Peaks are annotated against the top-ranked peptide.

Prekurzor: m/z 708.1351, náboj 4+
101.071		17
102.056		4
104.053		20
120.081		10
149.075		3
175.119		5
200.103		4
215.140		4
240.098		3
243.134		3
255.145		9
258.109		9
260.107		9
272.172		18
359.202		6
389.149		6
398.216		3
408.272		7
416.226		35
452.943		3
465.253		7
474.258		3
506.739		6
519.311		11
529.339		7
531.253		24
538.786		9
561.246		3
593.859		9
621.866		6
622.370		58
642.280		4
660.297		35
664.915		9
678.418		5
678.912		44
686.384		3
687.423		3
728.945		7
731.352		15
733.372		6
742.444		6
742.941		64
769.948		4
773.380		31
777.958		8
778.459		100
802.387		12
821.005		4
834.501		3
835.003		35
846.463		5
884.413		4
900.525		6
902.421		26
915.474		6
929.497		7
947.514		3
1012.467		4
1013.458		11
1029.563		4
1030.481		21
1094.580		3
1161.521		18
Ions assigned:
101.071 imm. Q
102.056 imm. E
104.053 imm. M
175.119 y1
200.103 y4-NH3++
215.140 internal-LE-CO
240.098 internal-QE-H2O
243.134 internal-LE
255.145 y2-NH3
258.109 internal-QE
260.107 internal-MQ
272.172 y2
359.202 y3
389.149 internal-MQE
398.216 y4-H2O
408.272 b3++
416.226 y4
506.739 y9-H2O++
529.339 b5++
531.253 y5
593.859 b6++
622.370 b7++
642.280 y6-H2O
660.297 y6
678.912 b8++
742.941 b9++
769.948 b10-NH3++
773.380 y7
778.459 b10++
835.003 b11++
884.413 y8-H2O
900.525 b12++
902.421 y8
1012.467 y9-H2O
1013.458 y9-NH3
1030.481 y9
1161.521 y10
Peptide: [TMT6plex]-LK[TMT6plex]DLEEGIQALMQELEDGSPR (secure, 99%)
Molecular formula: C116[13C]8H207N29[15N]2O41S
Precursor mass error: +4.1 ppm
Matched intensity: 80%
Bond coverage: 17 of 20
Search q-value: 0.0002
Protein's organism: Rattus norvegicus
Precursor neutral mass: 2828.511 Da
Residues the ladder does not order: L1-D3, L4-E5
Probably mixed in: [TMT6plex]-ETC[Carbamidomethyl]LITFLLAGIEC[Carbamidomethyl]PR (3+, m/z 708.05): y4 561.246, y6 731.352, b4 733.372, y7 802.387, b5 846.463, y8 915.474, b6 947.514, b7 1094.580

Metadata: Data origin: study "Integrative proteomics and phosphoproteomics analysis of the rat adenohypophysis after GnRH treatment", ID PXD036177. Source organism: Rattus norvegicus. Recorded for this sample: material: adenohypophysis; multiplexed conditions: negative control and GnRH (gonadorelin) treated. The protease used was trypsin. Instrument = Q Exactive HF; fragmentation = HCD.